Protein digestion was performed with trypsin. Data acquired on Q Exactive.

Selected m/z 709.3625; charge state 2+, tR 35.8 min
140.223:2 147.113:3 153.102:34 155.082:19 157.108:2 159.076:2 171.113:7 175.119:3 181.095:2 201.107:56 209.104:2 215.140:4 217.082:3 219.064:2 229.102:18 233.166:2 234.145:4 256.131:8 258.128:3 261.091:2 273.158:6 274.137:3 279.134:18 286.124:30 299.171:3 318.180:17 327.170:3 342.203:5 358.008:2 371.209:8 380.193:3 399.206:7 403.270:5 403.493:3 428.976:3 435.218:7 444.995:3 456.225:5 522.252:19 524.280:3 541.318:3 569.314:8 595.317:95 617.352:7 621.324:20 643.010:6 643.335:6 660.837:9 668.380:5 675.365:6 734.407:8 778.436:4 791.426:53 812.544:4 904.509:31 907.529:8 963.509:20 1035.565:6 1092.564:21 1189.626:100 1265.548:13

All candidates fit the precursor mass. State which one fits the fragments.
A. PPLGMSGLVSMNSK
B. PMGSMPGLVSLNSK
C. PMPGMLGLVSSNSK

Option C. Match counts for b and y ions: 3 for A, 7 for B and 14 for C.

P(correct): 0.99
Identified fragments: y1 at 147.11 | int. PG at 155.08 | int. LG at 171.11 | a2 at 201.11 | b2 at 229.10 | y2 at 234.15 | int. MPG at 286.12 | int. PGML at 399.21 | y4 at 435.22 | int. PGMLG at 456.23 | y5 at 522.25 | int. PGMLGL at 569.31 | y12++ at 595.32 | y6 at 621.32 | y13++ at 660.84 | y7 at 734.41 | y8 at 791.43 | y9 at 904.51 | y10 at 1035.57 | y11 at 1092.56 | y12 at 1189.63